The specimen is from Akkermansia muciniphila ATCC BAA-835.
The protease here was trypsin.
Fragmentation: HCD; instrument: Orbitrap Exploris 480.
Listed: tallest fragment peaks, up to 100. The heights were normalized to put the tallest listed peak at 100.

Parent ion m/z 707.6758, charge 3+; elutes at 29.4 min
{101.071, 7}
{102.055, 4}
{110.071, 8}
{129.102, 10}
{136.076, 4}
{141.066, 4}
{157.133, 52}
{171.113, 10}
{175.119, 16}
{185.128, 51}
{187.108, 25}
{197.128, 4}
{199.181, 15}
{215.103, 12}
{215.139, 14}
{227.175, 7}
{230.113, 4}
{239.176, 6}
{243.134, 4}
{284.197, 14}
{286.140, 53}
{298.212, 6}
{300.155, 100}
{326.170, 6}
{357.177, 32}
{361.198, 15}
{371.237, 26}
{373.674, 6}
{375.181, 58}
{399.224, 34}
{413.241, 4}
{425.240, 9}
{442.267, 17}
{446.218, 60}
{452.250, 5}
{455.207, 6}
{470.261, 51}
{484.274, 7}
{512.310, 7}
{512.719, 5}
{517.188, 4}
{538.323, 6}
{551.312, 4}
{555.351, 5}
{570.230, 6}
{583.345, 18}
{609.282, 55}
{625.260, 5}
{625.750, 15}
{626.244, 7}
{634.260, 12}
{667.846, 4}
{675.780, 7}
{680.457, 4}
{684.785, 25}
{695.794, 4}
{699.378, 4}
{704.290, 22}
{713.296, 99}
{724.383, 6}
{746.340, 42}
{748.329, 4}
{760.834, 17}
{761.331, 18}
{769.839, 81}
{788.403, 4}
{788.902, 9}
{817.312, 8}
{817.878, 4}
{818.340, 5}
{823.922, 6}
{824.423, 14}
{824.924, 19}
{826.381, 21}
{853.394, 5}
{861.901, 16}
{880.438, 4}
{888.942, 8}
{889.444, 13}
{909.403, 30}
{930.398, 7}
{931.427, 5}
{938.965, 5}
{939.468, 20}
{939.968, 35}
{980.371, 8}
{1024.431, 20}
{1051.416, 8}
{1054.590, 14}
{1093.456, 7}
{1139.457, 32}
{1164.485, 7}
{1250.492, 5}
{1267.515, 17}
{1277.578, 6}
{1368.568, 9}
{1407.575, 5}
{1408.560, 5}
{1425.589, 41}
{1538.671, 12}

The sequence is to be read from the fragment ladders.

Charge 3+ and m/z 707.6758 put the neutral mass of the precursor at 2120.006 Da.

y series read C-terminus first; origin at water plus a proton (19.018):
y1 175.119: +156.101 = R
y3 375.181: +200.062 = a gap (could be A + E, or C + P, in either order)
y4 446.218: +71.037 = A
y5 609.282: +163.064 = Y
y6 746.340: +137.058 = H
y7 909.403: +163.063 = Y
y8 1024.431: +115.028 = D
y9 1139.457: +115.026 = D
y10 1267.515: +128.058 = Q
y11 1368.568: +101.053 = T
y12 1425.589: +57.021 = G
y13 1538.671: +113.082 = L/I
From the end of the y ladder to the whole peptide (MH+): 582.34 = a stretch that the mass alone does not identify

b series, read from the N-terminus, beginning at a proton (1.007):
b2 185.128: +184.121 = a gap (could be A + L/I, in either order)
b3 300.155: +115.027 = D
b4 399.224: +99.069 = V
b5 470.261: +71.037 = A
b6 583.345: +113.084 = L/I

Combined: [184.121]DVALLGTQDDYHYA[200.062]R. These steps give only the mass of each gap. Any L could be I.

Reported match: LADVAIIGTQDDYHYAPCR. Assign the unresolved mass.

184.121 = LA (calculated 184.121)
200.062 = PC (calculated 200.062)
Its calculated mass is 2120.000 Da, and the precursor gives 2120.006.

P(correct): 0.99
Fragment annotation:
m/z 175.12: y1
m/z 375.18: y3
m/z 446.22: y4
m/z 609.28: y5
m/z 746.34: y6
m/z 373.67: y6^2
m/z 909.40: y7
m/z 455.21: y7^2
m/z 1024.43: y8
m/z 512.72: y8^2
m/z 1139.46: y9
m/z 570.23: y9^2
m/z 1267.52: y10
m/z 634.26: y10^2
m/z 1368.57: y11
m/z 684.79: y11^2
m/z 1425.59: y12
m/z 713.30: y12^2
m/z 1538.67: y13
m/z 769.84: y13^2
m/z 826.38: y14^2
m/z 861.90: y15^2
m/z 185.13: b2
m/z 300.16: b3
m/z 399.22: b4
m/z 470.26: b5
m/z 583.35: b6
m/z 1250.49: y10-NH3
m/z 625.26: y10-H2O^2
m/z 625.75: y10-NH3^2
m/z 675.78: y11-H2O^2
m/z 1407.58: y12-H2O
m/z 1408.56: y12-NH3
m/z 704.29: y12-H2O^2
m/z 760.83: y13-H2O^2
m/z 761.33: y13-NH3^2
m/z 853.39: y15-NH3^2
m/z 452.25: b5-H2O
m/z 157.13: a2
m/z 442.27: a5
m/z 555.35: a6
m/z 171.11: int(VA)
m/z 187.11: int(DV-CO)
m/z 199.18: int(II-CO)
m/z 215.10: int(DV)
m/z 227.18: int(II)
m/z 230.11: int(TQ)
m/z 284.20: int(VAI)
m/z 286.14: int(ADV)
m/z 298.21: int(AII)
m/z 357.18: int(ADVA)
m/z 101.07: Q immonium
m/z 110.07: H immonium
m/z 136.08: Y immonium